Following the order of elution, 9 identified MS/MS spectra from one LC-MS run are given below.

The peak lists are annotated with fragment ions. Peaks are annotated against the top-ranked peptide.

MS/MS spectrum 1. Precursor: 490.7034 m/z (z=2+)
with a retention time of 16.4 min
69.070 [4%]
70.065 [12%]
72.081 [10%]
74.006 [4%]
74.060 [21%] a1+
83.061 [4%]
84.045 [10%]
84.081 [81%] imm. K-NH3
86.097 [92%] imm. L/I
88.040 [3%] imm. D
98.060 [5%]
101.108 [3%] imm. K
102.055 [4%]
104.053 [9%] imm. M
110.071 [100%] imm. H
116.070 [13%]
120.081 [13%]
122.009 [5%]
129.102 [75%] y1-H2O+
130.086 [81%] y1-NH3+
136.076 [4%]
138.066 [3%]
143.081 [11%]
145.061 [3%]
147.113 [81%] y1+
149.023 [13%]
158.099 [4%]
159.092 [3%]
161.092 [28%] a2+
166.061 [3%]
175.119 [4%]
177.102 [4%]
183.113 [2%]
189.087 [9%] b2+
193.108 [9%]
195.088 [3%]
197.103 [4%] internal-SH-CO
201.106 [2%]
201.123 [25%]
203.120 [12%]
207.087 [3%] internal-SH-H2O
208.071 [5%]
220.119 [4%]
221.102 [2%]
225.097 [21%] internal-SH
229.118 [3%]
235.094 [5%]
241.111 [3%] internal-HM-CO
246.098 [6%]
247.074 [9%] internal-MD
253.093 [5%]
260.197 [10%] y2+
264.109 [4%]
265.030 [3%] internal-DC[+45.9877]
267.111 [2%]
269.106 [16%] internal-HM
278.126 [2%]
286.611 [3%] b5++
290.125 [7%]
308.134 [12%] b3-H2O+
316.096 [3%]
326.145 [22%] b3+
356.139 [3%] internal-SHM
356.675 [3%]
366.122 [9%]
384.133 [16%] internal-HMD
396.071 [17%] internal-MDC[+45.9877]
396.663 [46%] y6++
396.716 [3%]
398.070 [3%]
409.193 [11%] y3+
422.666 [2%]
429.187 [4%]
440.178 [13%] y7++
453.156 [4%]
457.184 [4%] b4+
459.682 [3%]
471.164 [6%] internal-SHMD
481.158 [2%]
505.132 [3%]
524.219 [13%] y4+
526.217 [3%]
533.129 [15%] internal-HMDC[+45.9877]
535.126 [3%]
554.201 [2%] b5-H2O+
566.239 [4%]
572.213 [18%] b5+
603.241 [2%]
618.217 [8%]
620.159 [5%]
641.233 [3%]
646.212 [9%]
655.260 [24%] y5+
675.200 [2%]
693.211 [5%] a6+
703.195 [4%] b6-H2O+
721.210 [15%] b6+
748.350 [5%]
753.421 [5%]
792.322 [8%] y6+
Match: TSHMDC[+45.9877]IK 90%

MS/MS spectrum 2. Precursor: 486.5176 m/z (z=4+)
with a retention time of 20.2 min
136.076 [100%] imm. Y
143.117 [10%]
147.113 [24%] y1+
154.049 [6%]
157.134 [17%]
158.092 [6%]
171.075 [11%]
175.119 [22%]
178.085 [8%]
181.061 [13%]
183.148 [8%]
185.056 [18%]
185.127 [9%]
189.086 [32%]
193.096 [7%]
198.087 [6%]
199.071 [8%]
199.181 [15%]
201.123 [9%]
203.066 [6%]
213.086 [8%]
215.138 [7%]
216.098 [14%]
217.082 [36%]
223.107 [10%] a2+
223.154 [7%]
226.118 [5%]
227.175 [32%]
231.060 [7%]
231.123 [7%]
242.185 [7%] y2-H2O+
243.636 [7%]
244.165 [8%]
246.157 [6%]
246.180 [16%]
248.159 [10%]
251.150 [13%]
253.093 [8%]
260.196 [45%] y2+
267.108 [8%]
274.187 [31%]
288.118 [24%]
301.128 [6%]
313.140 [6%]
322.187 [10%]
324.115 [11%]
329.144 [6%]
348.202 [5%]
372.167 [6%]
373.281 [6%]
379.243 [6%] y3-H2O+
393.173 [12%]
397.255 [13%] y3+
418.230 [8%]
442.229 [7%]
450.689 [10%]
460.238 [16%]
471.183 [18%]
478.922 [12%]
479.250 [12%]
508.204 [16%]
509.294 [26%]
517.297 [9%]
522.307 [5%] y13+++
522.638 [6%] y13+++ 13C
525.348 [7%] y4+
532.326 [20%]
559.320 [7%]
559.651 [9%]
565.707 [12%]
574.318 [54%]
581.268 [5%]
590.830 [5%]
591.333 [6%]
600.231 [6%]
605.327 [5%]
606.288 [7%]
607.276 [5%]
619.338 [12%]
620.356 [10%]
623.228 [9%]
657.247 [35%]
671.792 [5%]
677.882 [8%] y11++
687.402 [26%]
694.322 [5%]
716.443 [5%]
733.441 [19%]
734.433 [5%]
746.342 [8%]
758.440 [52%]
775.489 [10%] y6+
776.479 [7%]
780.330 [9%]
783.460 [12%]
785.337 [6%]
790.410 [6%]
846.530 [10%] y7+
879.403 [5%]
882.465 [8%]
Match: YSQPLHEEIALHKHLK 99%

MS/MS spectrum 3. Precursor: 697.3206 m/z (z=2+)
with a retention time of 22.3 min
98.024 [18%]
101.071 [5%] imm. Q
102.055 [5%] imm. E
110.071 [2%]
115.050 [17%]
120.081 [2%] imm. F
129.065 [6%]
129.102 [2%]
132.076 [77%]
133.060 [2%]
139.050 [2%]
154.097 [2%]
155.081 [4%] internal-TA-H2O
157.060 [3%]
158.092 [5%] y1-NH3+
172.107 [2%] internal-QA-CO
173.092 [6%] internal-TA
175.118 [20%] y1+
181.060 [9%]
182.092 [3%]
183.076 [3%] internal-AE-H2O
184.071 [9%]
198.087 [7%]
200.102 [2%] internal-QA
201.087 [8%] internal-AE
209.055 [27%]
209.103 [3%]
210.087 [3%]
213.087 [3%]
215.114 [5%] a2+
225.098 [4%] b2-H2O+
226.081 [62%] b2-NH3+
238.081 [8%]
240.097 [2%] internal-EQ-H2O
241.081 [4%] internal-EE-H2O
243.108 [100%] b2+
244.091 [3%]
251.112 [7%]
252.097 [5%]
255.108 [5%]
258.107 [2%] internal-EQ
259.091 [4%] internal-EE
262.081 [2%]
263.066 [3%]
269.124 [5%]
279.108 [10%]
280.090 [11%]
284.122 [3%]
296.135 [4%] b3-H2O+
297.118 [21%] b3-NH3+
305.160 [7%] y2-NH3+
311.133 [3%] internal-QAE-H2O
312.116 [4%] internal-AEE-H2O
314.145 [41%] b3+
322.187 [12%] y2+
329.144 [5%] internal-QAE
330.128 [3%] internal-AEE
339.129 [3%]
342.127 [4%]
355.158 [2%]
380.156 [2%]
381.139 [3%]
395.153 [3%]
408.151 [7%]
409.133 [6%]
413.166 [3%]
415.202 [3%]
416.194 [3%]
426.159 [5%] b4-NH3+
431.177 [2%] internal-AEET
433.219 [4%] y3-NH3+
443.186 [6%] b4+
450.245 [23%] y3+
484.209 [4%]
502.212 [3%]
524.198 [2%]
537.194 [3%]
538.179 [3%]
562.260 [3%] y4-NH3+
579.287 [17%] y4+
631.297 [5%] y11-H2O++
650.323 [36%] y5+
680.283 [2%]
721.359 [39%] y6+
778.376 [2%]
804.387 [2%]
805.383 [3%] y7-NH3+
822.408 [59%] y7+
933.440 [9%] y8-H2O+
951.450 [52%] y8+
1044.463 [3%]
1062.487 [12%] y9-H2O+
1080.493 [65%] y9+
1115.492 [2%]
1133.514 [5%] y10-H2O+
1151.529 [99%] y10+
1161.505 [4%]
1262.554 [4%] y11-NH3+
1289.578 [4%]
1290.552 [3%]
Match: NQAEETAAEQFR 99%

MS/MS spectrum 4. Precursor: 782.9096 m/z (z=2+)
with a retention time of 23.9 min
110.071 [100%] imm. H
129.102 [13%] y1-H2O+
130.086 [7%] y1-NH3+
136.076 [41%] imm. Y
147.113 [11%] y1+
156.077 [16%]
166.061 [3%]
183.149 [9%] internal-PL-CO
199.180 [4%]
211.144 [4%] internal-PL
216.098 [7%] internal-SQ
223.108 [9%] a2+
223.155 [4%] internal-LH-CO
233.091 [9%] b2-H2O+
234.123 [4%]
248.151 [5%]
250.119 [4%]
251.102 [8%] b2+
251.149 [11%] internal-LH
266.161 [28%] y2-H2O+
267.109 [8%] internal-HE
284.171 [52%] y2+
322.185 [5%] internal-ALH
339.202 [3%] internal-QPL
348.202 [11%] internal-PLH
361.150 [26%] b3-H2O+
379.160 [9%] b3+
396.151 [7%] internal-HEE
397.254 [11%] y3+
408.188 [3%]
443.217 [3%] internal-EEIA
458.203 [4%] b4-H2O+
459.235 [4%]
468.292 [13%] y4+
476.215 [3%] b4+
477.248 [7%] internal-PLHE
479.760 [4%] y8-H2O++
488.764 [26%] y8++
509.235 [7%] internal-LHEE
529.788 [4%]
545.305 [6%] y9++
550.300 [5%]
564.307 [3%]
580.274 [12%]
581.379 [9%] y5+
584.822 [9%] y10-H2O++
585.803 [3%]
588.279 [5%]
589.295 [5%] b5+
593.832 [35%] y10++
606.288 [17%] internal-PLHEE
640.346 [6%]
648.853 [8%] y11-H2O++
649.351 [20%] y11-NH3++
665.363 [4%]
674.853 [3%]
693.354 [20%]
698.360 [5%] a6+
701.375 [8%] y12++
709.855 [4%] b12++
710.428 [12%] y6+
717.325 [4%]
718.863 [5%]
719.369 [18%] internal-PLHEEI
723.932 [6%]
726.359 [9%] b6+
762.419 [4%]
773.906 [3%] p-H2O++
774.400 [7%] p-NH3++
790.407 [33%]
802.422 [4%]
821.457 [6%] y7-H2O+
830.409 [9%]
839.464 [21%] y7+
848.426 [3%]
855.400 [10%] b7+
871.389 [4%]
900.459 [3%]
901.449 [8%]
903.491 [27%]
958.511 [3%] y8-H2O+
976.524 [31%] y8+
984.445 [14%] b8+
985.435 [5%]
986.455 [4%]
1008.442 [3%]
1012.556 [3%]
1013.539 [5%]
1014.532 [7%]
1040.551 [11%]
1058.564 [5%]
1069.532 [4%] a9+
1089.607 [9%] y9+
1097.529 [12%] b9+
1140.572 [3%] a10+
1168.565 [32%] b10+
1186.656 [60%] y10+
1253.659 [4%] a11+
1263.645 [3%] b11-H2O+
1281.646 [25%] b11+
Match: YSQPLHEEIALHK 99%

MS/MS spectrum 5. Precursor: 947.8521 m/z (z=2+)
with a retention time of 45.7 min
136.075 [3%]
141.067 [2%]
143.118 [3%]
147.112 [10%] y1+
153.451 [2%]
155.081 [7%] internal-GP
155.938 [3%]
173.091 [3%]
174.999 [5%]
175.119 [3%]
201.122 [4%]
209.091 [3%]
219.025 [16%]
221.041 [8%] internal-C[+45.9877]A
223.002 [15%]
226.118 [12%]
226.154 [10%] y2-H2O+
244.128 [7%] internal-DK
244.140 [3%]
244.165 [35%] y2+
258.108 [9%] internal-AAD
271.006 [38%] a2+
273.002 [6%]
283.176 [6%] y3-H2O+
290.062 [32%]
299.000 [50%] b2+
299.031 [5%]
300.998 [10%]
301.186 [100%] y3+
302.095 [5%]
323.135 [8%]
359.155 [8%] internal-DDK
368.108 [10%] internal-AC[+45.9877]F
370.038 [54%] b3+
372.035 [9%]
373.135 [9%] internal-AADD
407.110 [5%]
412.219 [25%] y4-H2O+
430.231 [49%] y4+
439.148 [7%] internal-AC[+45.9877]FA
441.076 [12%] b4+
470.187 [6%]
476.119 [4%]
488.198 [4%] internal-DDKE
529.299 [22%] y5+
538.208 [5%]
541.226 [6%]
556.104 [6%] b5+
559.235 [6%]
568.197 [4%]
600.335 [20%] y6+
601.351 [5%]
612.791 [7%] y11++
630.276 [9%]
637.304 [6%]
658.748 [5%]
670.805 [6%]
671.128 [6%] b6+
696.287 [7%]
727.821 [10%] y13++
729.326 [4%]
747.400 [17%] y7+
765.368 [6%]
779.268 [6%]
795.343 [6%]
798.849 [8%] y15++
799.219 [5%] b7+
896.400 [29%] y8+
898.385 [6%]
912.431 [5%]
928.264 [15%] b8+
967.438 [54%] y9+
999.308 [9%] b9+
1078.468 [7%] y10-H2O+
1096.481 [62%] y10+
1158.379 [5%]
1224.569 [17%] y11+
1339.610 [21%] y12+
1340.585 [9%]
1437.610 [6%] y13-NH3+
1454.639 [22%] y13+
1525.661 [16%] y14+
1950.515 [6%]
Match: C[+45.9877]C[+45.9877]AADDKEAC[+45.9877]FAVEGPK 90%

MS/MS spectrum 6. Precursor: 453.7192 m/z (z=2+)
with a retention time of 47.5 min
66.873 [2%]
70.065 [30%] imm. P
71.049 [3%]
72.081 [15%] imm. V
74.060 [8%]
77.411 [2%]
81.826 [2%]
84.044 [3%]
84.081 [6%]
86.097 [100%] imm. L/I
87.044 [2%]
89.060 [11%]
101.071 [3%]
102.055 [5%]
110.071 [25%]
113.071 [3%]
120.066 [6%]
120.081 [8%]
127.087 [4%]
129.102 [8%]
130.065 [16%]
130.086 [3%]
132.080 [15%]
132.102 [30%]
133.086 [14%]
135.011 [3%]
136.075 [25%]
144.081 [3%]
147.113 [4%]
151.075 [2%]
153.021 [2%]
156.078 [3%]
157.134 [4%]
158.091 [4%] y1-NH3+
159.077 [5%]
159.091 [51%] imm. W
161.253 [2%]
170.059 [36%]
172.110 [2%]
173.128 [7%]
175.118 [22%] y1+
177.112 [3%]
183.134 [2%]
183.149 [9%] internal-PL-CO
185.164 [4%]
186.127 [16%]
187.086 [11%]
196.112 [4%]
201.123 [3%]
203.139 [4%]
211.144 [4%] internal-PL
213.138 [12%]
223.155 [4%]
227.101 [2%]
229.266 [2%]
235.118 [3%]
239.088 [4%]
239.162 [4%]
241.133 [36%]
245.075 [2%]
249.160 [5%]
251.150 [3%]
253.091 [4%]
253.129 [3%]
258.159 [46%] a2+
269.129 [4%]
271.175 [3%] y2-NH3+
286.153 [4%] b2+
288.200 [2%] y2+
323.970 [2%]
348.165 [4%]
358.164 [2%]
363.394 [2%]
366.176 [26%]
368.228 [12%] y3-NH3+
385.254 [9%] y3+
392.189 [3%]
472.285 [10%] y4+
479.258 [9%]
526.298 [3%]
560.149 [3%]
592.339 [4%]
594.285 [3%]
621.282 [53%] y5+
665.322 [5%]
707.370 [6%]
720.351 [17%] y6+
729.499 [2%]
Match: WVC[+45.9877]SPLR 90%

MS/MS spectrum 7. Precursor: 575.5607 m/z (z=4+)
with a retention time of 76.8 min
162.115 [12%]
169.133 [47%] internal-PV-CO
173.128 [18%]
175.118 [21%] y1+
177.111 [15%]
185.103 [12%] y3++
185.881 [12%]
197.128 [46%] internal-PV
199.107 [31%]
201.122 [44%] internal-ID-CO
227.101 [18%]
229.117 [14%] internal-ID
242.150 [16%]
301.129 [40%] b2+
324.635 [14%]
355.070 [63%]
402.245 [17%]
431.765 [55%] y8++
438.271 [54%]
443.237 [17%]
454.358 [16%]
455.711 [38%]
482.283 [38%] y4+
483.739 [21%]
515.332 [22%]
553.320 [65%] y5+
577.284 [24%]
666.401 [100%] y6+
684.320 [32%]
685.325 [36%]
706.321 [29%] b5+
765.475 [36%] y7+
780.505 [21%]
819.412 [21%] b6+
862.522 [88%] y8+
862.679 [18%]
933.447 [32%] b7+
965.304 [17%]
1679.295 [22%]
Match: YHYELLNYIDLPVLAIHGR 99%

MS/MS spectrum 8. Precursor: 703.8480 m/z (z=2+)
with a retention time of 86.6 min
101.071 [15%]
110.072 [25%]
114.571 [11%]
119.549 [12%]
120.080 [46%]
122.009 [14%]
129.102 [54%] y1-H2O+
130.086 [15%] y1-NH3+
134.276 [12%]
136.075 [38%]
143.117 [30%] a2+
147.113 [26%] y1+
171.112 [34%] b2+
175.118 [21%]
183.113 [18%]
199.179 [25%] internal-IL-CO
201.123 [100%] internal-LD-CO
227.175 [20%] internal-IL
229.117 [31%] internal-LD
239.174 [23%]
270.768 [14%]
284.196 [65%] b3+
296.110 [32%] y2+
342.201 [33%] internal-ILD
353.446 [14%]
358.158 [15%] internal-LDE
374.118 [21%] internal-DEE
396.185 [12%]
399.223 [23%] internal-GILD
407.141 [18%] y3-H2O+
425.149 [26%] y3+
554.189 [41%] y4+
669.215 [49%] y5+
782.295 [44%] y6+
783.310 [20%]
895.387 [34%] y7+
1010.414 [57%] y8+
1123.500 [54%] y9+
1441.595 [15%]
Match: LGILDLLDEEC[+45.9877]K 90%

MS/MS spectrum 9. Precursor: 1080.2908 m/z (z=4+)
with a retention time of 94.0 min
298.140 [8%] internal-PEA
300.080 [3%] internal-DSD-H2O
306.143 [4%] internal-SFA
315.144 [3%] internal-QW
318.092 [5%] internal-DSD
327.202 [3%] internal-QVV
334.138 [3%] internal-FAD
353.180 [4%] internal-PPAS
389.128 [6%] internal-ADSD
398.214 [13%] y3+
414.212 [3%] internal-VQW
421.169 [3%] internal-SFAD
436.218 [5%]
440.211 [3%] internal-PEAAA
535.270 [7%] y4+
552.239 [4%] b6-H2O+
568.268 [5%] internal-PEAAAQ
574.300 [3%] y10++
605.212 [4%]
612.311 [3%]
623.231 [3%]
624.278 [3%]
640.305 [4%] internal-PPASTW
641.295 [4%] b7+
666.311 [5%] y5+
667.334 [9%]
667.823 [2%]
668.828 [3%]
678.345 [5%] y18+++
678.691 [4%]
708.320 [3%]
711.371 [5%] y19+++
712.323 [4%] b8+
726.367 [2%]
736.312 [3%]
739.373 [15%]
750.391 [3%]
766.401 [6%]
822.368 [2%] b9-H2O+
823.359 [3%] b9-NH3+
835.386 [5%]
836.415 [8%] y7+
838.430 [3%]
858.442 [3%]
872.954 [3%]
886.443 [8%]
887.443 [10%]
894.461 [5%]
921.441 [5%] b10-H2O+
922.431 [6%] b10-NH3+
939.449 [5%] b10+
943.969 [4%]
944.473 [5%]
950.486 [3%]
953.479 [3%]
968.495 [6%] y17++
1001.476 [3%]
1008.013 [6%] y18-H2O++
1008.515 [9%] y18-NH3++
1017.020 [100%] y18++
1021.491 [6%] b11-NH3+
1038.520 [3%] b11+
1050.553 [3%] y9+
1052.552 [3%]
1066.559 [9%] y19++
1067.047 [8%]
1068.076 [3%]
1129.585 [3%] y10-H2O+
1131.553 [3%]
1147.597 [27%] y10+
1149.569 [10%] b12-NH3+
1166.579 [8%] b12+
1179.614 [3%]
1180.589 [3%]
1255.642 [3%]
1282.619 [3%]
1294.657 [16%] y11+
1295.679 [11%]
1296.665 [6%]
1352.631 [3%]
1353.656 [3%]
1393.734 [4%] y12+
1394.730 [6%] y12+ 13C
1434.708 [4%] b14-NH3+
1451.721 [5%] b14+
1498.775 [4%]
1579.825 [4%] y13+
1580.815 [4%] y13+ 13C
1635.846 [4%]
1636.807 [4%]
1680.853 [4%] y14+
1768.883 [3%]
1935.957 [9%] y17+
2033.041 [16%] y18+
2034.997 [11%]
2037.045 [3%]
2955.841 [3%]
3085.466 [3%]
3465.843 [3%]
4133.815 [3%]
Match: GNTPEAAAQVVQWVSFADSDIVPPASTWVFPTLGIMHHNK 90%

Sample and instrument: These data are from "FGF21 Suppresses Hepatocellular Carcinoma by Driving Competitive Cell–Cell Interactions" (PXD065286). The sample material stems from Canis lupus familiaris. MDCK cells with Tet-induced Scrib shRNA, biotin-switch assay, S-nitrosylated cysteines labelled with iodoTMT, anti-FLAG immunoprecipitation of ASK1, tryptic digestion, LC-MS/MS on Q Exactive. The enzyme used for digestion was trypsin. MS instrument: Q Exactive.